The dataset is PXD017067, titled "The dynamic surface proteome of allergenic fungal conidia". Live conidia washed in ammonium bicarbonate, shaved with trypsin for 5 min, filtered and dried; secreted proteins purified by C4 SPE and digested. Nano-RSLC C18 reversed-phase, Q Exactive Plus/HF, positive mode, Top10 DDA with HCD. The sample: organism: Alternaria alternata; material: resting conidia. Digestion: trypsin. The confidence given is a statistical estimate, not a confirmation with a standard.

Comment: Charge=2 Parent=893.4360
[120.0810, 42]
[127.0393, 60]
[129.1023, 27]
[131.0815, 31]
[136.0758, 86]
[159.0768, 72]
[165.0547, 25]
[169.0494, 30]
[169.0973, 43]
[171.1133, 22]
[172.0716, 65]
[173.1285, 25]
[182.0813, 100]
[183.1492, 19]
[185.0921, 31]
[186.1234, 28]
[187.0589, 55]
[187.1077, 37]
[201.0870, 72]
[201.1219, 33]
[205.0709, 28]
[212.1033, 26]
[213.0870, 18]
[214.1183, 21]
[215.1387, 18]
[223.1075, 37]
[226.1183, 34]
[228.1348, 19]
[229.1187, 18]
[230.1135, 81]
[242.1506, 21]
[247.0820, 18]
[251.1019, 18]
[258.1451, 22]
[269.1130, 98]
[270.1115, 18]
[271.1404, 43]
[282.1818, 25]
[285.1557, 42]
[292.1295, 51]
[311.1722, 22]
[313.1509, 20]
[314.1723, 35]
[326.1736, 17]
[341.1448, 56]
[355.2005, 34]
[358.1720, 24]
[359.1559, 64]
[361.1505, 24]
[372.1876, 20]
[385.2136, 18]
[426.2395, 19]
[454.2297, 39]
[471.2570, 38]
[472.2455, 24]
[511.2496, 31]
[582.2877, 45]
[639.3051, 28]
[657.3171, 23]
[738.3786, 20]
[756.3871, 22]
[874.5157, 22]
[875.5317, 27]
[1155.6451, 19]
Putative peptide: SAAELGAGVYQSIGNVSY [0.90]
PTMs: none
Chemical formula: C78H120N20O28
Error: -0.4 ppm
Share of listed intensity explained: 47%
Observed mass: 1784.857 Da
Specificity: one end was not made by the enzyme
Stretches of unproven order: S1-A2, L5-G8, Y10-V16
What each peak is: 131.0815 [a2], 136.0758 [immonium Y], 159.0768 [b2], 182.0813 [y1], 212.1033 [b3-H2O], 228.1348 [internal AGV], 230.1135 [b3], 242.1506 [internal LGA], 251.1019 [y2-H2O], 258.1451 [internal SIG], 269.1130 [y2], 271.1404 [internal GNV], 285.1557 [internal IGN], 314.1723 [internal AEL], 341.1448 [b4-H2O], 358.1720 [internal GNVS], 359.1559 [b4], 372.1876 [internal SIGN], 454.2297 [b5-H2O], 511.2496 [b6-H2O], 582.2877 [b7-H2O], 639.3051 [b8-H2O], 657.3171 [b8], 738.3786 [b9-H2O], 756.3871 [b9]